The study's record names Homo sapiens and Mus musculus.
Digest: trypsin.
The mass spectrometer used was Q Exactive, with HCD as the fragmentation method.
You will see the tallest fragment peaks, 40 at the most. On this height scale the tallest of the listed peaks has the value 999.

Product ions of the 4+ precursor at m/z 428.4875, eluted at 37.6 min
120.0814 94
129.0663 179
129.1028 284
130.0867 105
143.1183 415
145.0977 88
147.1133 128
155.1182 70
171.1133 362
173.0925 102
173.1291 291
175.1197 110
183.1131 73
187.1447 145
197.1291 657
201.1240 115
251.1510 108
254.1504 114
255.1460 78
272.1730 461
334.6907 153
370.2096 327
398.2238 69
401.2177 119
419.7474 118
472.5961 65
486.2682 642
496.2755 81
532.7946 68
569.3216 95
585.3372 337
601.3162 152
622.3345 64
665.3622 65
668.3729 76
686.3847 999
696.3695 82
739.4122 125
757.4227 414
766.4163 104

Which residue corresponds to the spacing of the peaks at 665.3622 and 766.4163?
The gap amounts to 101.0541; the matching residue is threonine (T) at residue mass 101.0477.

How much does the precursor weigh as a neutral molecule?
M = (m/z − 1.00728) × 4 = 1709.921 Da.

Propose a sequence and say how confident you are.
{"[Gln->pyro-Glu]-QIATLHAQVTDM[Oxidation]KKK": "99%"}

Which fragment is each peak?
147.1133 → y1+
665.3622 → y5+
766.4163 → y6+
532.7946 → y9++
401.2177 → y10+++
472.5961 → y12+++
496.2755 → y13+++
129.1028 → y1-H2O+
130.0867 → y1-NH3+
197.1291 → a2+

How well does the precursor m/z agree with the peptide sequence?
Calculated m/z: 428.4856; error: +4.3 ppm.